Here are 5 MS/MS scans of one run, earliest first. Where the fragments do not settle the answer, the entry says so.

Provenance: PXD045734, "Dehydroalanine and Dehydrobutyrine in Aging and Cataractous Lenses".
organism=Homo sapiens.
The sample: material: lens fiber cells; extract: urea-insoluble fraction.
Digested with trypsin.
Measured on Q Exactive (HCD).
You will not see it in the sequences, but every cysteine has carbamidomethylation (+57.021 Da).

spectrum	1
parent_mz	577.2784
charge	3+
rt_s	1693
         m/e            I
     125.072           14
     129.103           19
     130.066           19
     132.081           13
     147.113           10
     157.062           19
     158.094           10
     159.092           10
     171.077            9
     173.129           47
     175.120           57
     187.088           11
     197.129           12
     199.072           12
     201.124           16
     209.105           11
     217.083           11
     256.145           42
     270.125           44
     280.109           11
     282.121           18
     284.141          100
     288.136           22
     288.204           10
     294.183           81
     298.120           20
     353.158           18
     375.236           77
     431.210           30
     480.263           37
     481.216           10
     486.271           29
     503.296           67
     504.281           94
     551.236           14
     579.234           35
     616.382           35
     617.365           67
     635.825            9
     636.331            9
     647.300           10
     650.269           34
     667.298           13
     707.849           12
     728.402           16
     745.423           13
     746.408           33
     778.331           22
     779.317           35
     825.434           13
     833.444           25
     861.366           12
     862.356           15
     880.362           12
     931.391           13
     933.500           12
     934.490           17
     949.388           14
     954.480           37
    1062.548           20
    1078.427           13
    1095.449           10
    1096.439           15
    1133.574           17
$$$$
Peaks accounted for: none made
Sequence: no reliable match
Precursor neutral mass: 1728.813 Da

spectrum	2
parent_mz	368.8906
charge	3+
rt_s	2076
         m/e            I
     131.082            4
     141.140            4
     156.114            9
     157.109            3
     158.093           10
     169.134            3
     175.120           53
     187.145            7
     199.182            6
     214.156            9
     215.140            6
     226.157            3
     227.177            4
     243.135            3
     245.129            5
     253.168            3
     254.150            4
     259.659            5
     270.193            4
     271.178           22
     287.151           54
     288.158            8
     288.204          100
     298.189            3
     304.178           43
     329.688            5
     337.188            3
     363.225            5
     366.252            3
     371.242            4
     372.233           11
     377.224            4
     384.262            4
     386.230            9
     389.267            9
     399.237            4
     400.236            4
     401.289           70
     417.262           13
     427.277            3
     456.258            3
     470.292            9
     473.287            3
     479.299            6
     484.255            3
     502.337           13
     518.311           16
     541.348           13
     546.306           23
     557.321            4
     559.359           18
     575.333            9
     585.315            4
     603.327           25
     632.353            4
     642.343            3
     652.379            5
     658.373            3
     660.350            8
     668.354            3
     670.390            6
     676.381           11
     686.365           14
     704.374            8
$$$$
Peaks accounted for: 175.120 [y1], 288.204 [y2], 401.289 [y3], 502.337 [y4], 559.359 [y5], 479.299 [y8++], 304.178 [b2], 417.262 [b3], 546.306 [b4], 603.327 [b5], 704.374 [b6], 157.109 [y1-H2O], 158.093 [y1-NH3], 270.193 [y2-H2O], 271.178 [y2-NH3], 384.262 [y3-NH3], 541.348 [y5-H2O], 670.390 [y6-H2O], 470.292 [y8-H2O++], 287.151 [b2-NH3], 400.236 [b3-NH3], 585.315 [b5-H2O], 686.365 [b6-H2O], 389.267 [a3], 518.311 [a4], 575.333 [a5], 676.381 [a6], 187.145 [int. TL-CO], 199.182 [int. LL-CO], 215.140 [int. TL], 227.177 [int. LL], 243.135 [int. LE], 399.237 [int. RLE], 456.258 [int. RLEG]
Sequence: FRLEGTLLR - 99%
Precursor mass error: +4.4 ppm
Cleavages seen: 8 of 8
Protein match: Gap junction alpha-8 protein (GJA8, P48165)
Taxon: Homo sapiens
Precursor neutral mass: 1103.650 Da
Residues the ladder does not order: none

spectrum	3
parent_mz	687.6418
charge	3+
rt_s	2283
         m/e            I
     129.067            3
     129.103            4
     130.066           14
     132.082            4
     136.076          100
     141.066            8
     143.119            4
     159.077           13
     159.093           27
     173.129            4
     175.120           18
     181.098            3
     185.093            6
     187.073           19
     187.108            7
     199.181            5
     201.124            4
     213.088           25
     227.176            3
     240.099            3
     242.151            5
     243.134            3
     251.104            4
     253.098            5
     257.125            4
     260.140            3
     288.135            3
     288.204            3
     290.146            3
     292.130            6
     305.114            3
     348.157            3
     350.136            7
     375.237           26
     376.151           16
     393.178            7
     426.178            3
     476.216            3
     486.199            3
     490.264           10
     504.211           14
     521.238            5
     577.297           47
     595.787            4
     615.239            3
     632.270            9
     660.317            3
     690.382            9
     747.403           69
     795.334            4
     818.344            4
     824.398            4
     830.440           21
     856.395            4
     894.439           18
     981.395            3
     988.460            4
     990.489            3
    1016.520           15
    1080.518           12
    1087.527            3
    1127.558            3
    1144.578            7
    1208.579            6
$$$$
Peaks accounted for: 175.120 [y1], 288.204 [y2], 375.237 [y3], 490.264 [y4], 577.297 [y5], 690.382 [y6], 747.403 [y7], 894.439 [y8], 1080.518 [y9], 1208.579 [y10], 856.395 [y14++], 187.073 [b2], 350.136 [b3], 981.395 [b8], 830.440 [y8-CH4SO], 1016.520 [y9-CH4SO], 1144.578 [y10-CH4SO], 595.787 [y10-H2O++], 824.398 [y14-CH4SO++], 159.077 [a2], 173.129 [int. LS-CO], 185.093 [int. PD-CO], 201.124 [int. LS], 213.088 [int. PD], 257.125 [int. QQ], 292.130 [int. YQ], 376.151 [int. YPD], 504.211 [int. PDYQ], 632.270 [int. PDYQQ], 136.076 [Imm-Y], 159.093 [Imm-W]
Sequence: GEYPDYQQWM[+15.9949]GLSDSIR - 99%
Precursor mass error: +4.4 ppm
Cleavages seen: 12 of 16
Precursor neutral mass: 2059.904 Da
Residues the ladder does not order: G1-E2, P4-Q7

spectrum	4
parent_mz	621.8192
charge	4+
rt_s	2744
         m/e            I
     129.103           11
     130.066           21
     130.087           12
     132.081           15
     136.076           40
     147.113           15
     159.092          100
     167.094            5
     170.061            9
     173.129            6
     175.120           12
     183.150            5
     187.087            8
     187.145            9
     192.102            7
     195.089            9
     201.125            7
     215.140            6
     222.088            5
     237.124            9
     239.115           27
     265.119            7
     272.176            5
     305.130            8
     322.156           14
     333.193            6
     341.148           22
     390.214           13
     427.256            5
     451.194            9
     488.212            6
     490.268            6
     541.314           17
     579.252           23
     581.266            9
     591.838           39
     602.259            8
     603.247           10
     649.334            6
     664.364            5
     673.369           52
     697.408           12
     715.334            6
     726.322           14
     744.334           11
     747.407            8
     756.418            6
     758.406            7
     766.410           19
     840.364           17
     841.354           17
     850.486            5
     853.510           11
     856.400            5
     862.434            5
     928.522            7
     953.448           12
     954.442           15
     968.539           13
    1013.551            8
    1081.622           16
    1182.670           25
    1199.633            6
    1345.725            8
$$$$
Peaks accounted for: 147.113 [y1], 333.193 [y2], 390.214 [y3], 697.408 [y6], 853.510 [y7], 427.256 [y7++], 968.539 [y8], 1081.622 [y9], 541.314 [y9++], 1182.670 [y10], 591.838 [y10++], 1345.725 [y11], 673.369 [y11++], 766.410 [y12++], 239.115 [b2], 451.194 [b4], 579.252 [b5], 726.322 [b6], 840.364 [b7], 953.448 [b8], 129.103 [y1-H2O], 130.087 [y1-NH3], 664.364 [y11-H2O++], 187.145 [int. TL-CO], 215.140 [int. TL], 237.124 [int. YT-CO], 265.119 [int. YT], 341.148 [int. PDQ], 488.212 [int. PDQF], 602.259 [int. PDQFN], 136.076 [Imm-Y], 159.092 [Imm-W]
Sequence: THPDQFNLWYTLDRPPIGWK - 99%
Precursor mass error: +3.7 ppm
Cleavages seen: 15 of 19
Protein match: NADH-cytochrome b5 reductase 2 (CYB5R2, Q6BCY4)
Taxon: Homo sapiens
Precursor neutral mass: 2483.248 Da
Residues the ladder does not order: T1-H2, P3-D4, P15-I17

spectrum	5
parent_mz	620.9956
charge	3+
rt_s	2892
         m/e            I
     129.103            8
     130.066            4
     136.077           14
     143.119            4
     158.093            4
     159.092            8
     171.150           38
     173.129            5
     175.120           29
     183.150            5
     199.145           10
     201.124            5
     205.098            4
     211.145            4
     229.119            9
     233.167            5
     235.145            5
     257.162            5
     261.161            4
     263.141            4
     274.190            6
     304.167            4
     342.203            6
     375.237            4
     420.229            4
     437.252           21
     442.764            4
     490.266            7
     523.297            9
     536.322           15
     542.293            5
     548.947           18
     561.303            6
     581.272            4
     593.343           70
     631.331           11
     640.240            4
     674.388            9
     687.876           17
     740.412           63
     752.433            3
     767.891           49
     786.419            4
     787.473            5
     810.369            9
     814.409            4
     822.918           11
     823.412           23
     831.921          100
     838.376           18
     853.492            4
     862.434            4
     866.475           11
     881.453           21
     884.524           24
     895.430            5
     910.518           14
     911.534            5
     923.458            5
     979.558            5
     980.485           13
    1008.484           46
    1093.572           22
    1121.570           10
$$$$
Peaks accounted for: 740.412 [y6], 853.492 [y7], 910.518 [y8], 129.103 [b2++], 1008.484 [b10], 1121.570 [b11], 561.303 [b11++], 136.077 [Imm-Y]
Sequence: KKSGGFQSMGLSYPVFK - 75% or something unlisted - 25%
Precursor neutral mass: 1859.965 Da
Apparently also in the isolation window: KEGGLGPLNIPLLADVTR (3+, m/z 621.70): 175.120 [y1], 375.237 [y3], 490.266 [y4], 674.388 [y6], 787.473 [y7]